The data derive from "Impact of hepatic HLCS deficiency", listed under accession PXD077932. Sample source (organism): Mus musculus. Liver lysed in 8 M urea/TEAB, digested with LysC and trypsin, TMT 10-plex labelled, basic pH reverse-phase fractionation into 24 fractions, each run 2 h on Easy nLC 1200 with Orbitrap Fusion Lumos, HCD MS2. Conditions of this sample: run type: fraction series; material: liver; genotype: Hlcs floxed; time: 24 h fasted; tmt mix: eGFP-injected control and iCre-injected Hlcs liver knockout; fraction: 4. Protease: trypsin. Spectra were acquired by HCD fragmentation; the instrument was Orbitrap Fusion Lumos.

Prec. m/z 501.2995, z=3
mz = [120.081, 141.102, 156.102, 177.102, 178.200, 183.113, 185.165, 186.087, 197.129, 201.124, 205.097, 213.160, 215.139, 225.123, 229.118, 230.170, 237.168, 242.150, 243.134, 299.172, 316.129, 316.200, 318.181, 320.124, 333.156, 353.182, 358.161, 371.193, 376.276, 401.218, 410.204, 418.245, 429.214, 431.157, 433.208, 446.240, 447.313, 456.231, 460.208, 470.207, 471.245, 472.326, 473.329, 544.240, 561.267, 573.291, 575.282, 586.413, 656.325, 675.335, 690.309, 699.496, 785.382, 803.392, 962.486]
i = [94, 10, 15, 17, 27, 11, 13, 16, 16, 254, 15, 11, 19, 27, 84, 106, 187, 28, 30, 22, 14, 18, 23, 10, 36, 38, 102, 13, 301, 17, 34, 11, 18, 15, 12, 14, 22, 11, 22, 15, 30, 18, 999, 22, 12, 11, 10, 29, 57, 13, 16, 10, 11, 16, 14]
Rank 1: DIELQGFLIPK(+229.16) [99%]
Calculated monoisotopic mass: 1500.8755 Da; Precursor error: +0.8 ppm; Bond coverage: 8 of 10; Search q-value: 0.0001; Protein: Cytochrome P450 (Cyp2d22, Q9JKY7); Location: 384-394; Species: Mus musculus; Measured neutral mass: 1500.877 Da
Explained peaks: y2 at 473.33 | y1 at 376.28 | a2 at 201.12 | y2 2+ at 237.17 | cleaved tag at 230.17 | b3 at 358.16 | immonium F at 120.08 | b2 at 229.12 | b6 at 656.33 | internal ELQ-H2O at 353.18 | internal QGF at 333.16 | b4 at 471.25 | internal IE at 243.13 | y3 at 586.41 | internal LQ at 242.15 | internal IE-H2O at 225.12 | internal GFL at 318.18 | internal LQG at 299.17 | internal IE-CO at 215.14 | internal GF-CO at 177.10 | internal QG at 186.09 | b7 at 803.39 | internal GF at 205.10 | internal LQGF at 446.24 | internal ELQ at 371.19 | b7-H2O at 785.38 | y4 at 699.50